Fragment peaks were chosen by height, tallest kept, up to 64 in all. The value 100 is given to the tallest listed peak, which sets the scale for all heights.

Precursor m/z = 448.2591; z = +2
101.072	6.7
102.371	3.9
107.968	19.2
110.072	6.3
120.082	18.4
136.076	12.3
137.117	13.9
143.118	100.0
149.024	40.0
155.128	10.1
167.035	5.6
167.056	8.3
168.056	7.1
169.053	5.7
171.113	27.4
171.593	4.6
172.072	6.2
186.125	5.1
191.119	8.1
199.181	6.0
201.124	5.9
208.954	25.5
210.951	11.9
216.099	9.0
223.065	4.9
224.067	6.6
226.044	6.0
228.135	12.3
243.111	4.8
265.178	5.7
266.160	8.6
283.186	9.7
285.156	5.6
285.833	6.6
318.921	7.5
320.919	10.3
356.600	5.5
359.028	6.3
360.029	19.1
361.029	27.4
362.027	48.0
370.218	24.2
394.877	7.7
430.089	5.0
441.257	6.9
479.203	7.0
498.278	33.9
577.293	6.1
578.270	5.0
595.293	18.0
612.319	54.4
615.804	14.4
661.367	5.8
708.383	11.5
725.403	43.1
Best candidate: GLLNGASQK(+8.01) [confident]
PTMs: a heavy SILAC label on K9
Formula: C31[13C]6H66N10[15N]2O13
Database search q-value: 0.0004
Source protein: Splicing factor 3B subunit 3 (SF3B3, Q15393)
Location: 1080-1088
Organism: Homo sapiens
Measured neutral mass: 894.504 Da
Stretches of unproven order: G1-L2
Labelled peaks: 155.128 = y1, 283.186 = y2, 370.218 = y3, 441.257 = y4, 498.278 = y5, 612.319 = y6, 725.403 = y7, 171.113 = b2, 137.117 = y1-H2O, 265.178 = y2-H2O, 266.160 = y2-NH3, 595.293 = y6-NH3, 708.383 = y7-NH3, 143.118 = a2, 172.072 = int. NG, 216.099 = int. SQ, 228.135 = int. LN, 243.111 = int. NGA, 285.156 = int. LNG, 101.072 = imm. Q

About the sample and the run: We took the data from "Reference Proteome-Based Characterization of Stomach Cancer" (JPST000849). The sample was obtained from Homo sapiens. Recorded for this sample: strain: MKN-74; material: cells; health: stomach cancer; fraction: fraction 7. Proteolysis: trypsin. Peptides were fragmented with HCD and the spectra were recorded on Q Exactive.